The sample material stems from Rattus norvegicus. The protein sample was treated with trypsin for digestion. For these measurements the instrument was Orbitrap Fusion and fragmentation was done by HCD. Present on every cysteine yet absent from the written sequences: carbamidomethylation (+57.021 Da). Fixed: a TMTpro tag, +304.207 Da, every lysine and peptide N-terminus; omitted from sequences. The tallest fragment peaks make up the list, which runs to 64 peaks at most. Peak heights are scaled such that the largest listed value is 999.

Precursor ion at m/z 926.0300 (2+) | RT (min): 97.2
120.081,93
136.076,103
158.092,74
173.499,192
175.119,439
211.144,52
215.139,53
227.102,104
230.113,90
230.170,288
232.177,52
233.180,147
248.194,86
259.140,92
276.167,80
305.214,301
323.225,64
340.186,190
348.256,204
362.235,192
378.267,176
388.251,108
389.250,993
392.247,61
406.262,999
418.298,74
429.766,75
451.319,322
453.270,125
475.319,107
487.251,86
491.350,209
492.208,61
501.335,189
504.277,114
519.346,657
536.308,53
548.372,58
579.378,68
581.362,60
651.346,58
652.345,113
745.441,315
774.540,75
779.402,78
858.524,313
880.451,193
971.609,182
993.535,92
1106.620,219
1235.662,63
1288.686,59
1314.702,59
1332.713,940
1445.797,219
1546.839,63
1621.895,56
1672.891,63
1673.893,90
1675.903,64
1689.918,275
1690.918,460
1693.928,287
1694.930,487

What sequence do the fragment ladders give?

Precursor record: m/z 926.0300 | charge 2+ | neutral mass 1850.045 Da.

y series from the C-terminal end, starting value H2O + H+ (19.018):
y1 175.119: +156.101 = R
y2 276.167: +101.048 = T
y3 389.250: +113.083 = L/I
y4 504.277: +115.027 = D
y5 651.346: +147.069 = F
y6 779.402: +128.056 = Q
y7 880.451: +101.049 = T
y8 993.535: +113.084 = L/I
y9 1106.620: +113.085 = L/I
y10 1235.662: +129.042 = E
y11 1332.713: +97.051 = P
y12 1445.797: +113.084 = L/I
Final y -> MH+: 405.26 = T with the terminal +304.21

With a proton (1.007) as the starting point, the b ladder from the N-terminus reads:
b1 406.262: +405.255 = T with the terminal +304.21
b2 519.346: +113.084 = L/I
b4 745.441: +226.095 = tentatively E + P, order unknown
b5 858.524: +113.083 = L/I
b6 971.609: +113.085 = L/I

The sequence assigned to this spectrum is TLPELITQFDLTR, and its computed mass is 1850.047 Da. The steps do not tell L from I, so the letters chosen there are not shown by the ladders.

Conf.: 99%
Marked peaks:
  175.119 y1
  276.167 y2
  389.250 y3
  504.277 y4
  651.346 y5
  779.402 y6
  880.451 y7
  993.535 y8
  1106.620 y9
  1235.662 y10
  1332.713 y11
  1445.797 y12
  406.262 b1
  519.346 b2
  745.441 b4
  858.524 b5
  971.609 b6
  158.092 y1-NH3
  259.140 y2-NH3
  487.251 y4-NH3
  1314.702 y11-H2O
  501.335 b2-H2O
  378.267 a1
  491.350 a2
  211.144 LP internal
  215.139 IT internal
  227.102 PE internal
  230.113 TQ internal
  340.186 LPE internal
  453.270 LPEL internal
  492.208 TQFD internal
  120.081 Imm-F
  305.214 whole tag